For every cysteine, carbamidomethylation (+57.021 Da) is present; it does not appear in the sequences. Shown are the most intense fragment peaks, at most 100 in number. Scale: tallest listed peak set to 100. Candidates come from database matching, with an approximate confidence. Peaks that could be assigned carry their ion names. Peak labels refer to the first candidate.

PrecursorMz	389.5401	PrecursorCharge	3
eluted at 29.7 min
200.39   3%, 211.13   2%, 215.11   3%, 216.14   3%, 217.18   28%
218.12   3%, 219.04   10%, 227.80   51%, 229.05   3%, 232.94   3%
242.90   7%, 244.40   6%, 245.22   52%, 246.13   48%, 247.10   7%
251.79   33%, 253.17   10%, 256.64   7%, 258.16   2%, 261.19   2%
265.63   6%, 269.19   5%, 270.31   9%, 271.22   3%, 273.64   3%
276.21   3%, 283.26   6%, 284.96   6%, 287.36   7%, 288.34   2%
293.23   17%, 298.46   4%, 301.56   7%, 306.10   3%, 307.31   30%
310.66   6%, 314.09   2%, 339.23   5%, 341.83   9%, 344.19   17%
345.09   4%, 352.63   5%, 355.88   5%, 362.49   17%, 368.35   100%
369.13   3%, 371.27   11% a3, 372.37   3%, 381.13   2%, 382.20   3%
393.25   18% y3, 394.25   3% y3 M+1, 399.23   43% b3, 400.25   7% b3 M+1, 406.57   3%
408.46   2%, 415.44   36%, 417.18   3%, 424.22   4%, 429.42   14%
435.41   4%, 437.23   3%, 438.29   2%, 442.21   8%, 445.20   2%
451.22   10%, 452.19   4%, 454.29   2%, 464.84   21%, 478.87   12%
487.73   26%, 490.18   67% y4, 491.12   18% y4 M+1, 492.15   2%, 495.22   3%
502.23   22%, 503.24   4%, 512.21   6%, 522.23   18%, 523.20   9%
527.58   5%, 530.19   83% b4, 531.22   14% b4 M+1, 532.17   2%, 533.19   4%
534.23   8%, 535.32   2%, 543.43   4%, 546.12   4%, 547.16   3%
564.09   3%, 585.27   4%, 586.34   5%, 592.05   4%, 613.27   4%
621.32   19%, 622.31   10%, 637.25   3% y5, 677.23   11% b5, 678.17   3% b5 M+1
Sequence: LREMM[+15.9949]PFVK, 65% / LREM[+15.9949]MPFVK, 35%
Too few site-determining ions to place the modification firmly.
Protein: Ketol-acid reductoisomerase (NADP(+)) (ilvC, P37253)

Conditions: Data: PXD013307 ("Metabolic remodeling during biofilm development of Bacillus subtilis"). Sample origin: Bacillus subtilis subsp. subtilis NCIB 3610 = ATCC 6051 = DSM 10. Sample conditions: strain: NCIB 3610; material: pellicle biofilm cells; time: 28 h. Protein digestion was performed with trypsin. Fragmentation method: HCD. Fragment m/z values are accurate only to about 0.5.